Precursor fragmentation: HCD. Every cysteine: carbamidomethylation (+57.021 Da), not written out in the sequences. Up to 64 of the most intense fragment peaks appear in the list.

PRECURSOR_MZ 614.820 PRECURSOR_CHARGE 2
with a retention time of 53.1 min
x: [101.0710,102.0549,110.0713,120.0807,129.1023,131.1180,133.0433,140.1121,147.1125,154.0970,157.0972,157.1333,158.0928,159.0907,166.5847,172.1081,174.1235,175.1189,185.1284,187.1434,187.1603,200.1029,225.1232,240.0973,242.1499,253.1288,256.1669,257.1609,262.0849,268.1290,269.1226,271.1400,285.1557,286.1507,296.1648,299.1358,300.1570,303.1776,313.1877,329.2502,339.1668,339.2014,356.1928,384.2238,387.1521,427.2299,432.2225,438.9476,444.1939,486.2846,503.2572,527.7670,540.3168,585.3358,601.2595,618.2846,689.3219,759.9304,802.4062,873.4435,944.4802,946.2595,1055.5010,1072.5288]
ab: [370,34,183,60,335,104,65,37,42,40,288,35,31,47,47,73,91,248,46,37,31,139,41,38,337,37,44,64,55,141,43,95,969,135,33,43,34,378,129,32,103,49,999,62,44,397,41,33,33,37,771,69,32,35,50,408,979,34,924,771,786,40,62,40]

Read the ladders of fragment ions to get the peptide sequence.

The precursor, m/z 614.820 with charge state 2+, has neutral mass 1227.625 Da.

y ions read from the C-terminal end; the starting point is water plus a proton (19.018):
y1 175.1189: +156.1011 = R
y2 303.1776: +128.0587 = Q
y3 432.2225: +129.0449 = E
y4 503.2572: +71.0347 = A
y5 618.2846: +115.0274 = D
y6 689.3219: +71.0373 = A
y7 802.4062: +113.0843 = L/I
y8 873.4435: +71.0373 = A
y9 944.4802: +71.0367 = A
y10 1072.5288: +128.0486 = Q
Between the last y ion and the whole peptide (MH+): 156.10 = maybe R, or G + V; order not shown

b ions in order from the N-terminus, measured from a proton (1.007):
b(n) 157.0972: +156.0899 = maybe R, or G + V; order not shown
b(n) 285.1557: +128.0585 = Q
b(n) 356.1928: +71.0371 = A
b(n) 427.2299: +71.0371 = A
b(n) 540.3168: +113.0869 = L/I

Reading, N- to C-terminus: <156.0899>QAALADAEQR (unresolved stretches are given as masses). L = Leu or Ile.

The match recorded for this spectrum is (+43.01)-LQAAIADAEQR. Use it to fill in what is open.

(+43.01)-L accounts for the 156.0899 gap (calc. 156.090).
Total: 1227.621 Da calculated, 1227.625 Da from the precursor.

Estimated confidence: high
Fragment assignments: 356.19 -> b3+, 689.32 -> y6+, 285.16 -> b2+, 802.41 -> y7+, 944.48 -> y9+, 503.26 -> y4+, 873.44 -> y8+, 618.28 -> y5+, 427.23 -> b4+, 303.18 -> y2+, 101.07 -> imm(Q), 129.10 -> a1+, 157.10 -> b1+, 175.12 -> y1+, 268.13 -> b2-NH3+, 200.10 -> int QA, 286.15 -> y2-NH3+, 339.17 -> b3-NH3+, 271.14 -> int QAA, 172.11 -> int QA-CO, 527.77 -> y10-H2O++, 257.16 -> a2+, 384.22 -> int QAAI, 601.26 -> y5-NH3+, 185.13 -> int AI, 256.17 -> int AAI, 387.15 -> int ADAE, 432.22 -> y3+, 1072.53 -> y10+, 157.13 -> int AI-CO, 102.05 -> imm(E), 300.16 -> int IAD, 540.32 -> b5+, 158.09 -> y1-NH3+